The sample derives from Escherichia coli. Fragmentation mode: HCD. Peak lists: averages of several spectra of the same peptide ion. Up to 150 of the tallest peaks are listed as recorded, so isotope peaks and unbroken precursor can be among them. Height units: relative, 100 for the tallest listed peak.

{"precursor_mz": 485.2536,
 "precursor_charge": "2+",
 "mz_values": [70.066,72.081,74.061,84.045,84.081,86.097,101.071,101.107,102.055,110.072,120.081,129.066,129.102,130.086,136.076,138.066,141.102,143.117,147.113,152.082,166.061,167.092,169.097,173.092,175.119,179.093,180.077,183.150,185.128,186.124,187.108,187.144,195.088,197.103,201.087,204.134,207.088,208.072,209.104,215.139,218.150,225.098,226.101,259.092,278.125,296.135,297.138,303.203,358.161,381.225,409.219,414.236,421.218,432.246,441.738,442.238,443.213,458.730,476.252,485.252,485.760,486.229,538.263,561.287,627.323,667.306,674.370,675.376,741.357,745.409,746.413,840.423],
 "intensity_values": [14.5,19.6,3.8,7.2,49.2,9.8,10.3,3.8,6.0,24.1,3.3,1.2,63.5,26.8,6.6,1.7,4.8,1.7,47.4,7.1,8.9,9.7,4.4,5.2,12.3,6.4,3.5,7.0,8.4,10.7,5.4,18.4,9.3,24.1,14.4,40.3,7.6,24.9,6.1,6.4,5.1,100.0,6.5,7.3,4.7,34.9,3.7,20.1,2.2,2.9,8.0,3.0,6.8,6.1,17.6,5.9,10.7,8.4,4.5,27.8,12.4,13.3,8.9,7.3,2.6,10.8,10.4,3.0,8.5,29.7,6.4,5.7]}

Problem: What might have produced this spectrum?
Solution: SHAIEQ(+0.98)VGK
Reliability: 0.99

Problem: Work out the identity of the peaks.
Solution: 225.098 b2, 129.102 y1-H2O, 84.081 immonium K-NH3, 147.113 y1, 204.134 y2, 296.135 b3, 745.409 y7, 485.252 precursor++, 130.086 y1-NH3, 110.072 immonium H, 197.103 a2, 303.203 y3, 72.081 immonium V, 441.738 y8++, 485.760 precursor++ isotope, 667.306 b6, 186.124 y2-H2O, 443.213 int. AIEQ(+0.98), 674.370 y6, 86.097 immonium L/I, 538.263 b5, 185.128 int. AI, 409.219 b4, 207.088 b2-H2O, 561.287 y5, 259.092 int. EQ(+0.98), 84.045 immonium E-H2O, 226.101 b2 isotope, 746.413 y7 isotope, 432.246 y4, 209.104 int. HA, 102.055 immonium E, 442.238 y8++ isotope, 187.108 y2-NH3, 278.125 b3-H2O, 476.252 precursor-H2O++, 101.107 immonium K, 297.138 b3 isotope, 414.236 y4-H2O, 675.376 y6 isotope, 381.225 a4, 358.161 int. EQ(+0.98)V